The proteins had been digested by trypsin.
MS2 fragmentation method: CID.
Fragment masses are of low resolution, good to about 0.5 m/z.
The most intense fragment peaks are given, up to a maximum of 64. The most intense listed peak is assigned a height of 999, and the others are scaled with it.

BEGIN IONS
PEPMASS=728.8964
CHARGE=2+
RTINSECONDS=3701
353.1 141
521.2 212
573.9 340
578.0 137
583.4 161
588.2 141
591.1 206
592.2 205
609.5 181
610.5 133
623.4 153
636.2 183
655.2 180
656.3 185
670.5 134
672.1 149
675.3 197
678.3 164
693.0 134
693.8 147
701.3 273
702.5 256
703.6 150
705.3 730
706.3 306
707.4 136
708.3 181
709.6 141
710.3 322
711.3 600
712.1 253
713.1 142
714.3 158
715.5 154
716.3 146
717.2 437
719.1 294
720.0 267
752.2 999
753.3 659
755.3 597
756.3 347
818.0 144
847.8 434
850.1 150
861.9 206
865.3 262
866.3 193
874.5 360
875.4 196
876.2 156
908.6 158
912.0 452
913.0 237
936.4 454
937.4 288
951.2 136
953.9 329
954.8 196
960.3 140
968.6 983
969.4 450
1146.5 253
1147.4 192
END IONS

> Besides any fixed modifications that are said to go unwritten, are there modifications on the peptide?
Yes, it has cyclisation to pyroglutamate on the N-terminus.

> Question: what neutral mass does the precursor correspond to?
Result 1455.778 Da; calc: (m/z − 1.00728) × 2.

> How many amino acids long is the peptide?
Residue count: 13.

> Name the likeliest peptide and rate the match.
(-17.03)-QKAPIALPMETFK
Conf.: confident
Alternatives: none in contention

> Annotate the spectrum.
752.2 = y6; 705.3 = b7; 936.4 = y8; 573.9 = y10++; 706.3 = b7 iso1; 937.4 = y8 iso1; 865.3 = y7; 1146.5 = y10 or b11-NH3; 521.2 = b5; 655.2 = y5